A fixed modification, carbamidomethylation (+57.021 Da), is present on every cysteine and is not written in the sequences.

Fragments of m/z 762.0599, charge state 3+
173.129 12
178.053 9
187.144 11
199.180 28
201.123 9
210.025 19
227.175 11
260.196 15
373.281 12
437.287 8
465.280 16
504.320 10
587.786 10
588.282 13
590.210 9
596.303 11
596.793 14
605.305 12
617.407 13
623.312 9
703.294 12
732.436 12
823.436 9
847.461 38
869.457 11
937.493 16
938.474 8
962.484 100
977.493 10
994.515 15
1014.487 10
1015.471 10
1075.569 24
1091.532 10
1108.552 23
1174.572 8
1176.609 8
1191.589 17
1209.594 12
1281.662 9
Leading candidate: IITHPNFNGNTLDN[Deamidated]DIMLIK (prob. 0.99)
PTMs: deamidation on N14
Chemical formula: C101H162N26O32S
Intensity explained: 74%
Bonds covered: 14 of 19
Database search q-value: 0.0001
Protein: Trypsin (P00761)
Protein's organism: Sus scrofa
Observed mass: 2283.158 Da
Residues whose order the peaks leave open: T3-H4, P5-F7, I19-K20
What each peak is: y3²⁺ = 187.14 | a2 = 199.18 | b2 = 227.18 | y2 = 260.20 | y3 = 373.28 | a4 = 437.29 | b4 = 465.28 | y4 = 504.32 | b11-H2O²⁺ = 596.30 | b11-NH3²⁺ = 596.79 | b11²⁺ = 605.31 | y5 = 617.41 | y6 = 732.44 | b7 = 823.44 | y7 = 847.46 | b8 = 937.49 | y8 = 962.48 | b9-NH3 = 977.49 | b9 = 994.52 | y9 = 1075.57 | b10-NH3 = 1091.53 | b10 = 1108.55 | y10 = 1176.61 | b11-H2O = 1191.59 | b11 = 1209.59

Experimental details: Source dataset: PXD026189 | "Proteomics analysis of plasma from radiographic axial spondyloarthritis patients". The biological material was derived from Homo sapiens. The sample: material: depleted plasma; time: baseline; treatment: none (pre-treatment); clinical group: axial spondyloarthritis, responder. Digestion protease: trypsin. Data were collected on Q Exactive HF.